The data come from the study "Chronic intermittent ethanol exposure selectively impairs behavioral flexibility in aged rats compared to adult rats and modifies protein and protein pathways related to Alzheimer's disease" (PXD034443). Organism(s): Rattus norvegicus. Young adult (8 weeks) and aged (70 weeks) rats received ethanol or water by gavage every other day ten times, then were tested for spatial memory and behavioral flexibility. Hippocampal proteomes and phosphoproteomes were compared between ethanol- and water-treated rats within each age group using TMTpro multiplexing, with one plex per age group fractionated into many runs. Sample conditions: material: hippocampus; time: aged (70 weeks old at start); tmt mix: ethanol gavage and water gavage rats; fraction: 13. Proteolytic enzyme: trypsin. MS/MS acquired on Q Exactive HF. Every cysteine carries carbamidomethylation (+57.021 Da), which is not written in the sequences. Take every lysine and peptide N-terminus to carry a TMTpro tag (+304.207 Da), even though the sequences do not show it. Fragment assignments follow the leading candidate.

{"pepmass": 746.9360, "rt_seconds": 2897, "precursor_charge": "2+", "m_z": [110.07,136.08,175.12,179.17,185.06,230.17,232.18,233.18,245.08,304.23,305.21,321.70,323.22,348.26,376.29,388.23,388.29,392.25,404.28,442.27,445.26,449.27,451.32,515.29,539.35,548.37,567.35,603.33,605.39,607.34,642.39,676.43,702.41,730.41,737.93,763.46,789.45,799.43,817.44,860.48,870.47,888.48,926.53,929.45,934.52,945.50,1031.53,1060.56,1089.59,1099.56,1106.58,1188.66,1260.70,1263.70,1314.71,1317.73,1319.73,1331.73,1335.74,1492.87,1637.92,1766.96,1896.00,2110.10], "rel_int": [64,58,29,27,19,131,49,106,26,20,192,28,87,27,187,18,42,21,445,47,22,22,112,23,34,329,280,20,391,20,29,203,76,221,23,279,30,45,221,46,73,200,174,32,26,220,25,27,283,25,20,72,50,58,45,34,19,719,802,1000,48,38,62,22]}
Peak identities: 136.08 = Imm-Y | 305.21 = tag ion | 376.29 = a1 | 404.28 = b1 | 451.32 = y1 | 539.35 = a2 | 548.37 = y2 | 567.35 = b2 | 605.39 = y3 | 676.43 = y4 | 702.41 = a3 | 730.41 = b3 | 737.93 = p-H2O++ | 763.46 = y5 | 789.45 = a4 | 799.43 = b4-H2O | 817.44 = b4 | 860.48 = a5 | 870.47 = b5-H2O | 888.48 = b5 | 926.53 = y6 | 945.50 = b6 | 1089.59 = y7 | 1492.87 = p
Suggested sequence: VYYSAGPK
Confidence: almost certain
Modifications: only the fixed ones; Formula: C58[13C]14H111N11[15N]4O18; Precursor error: -0.5 ppm; Intensity explained: 63%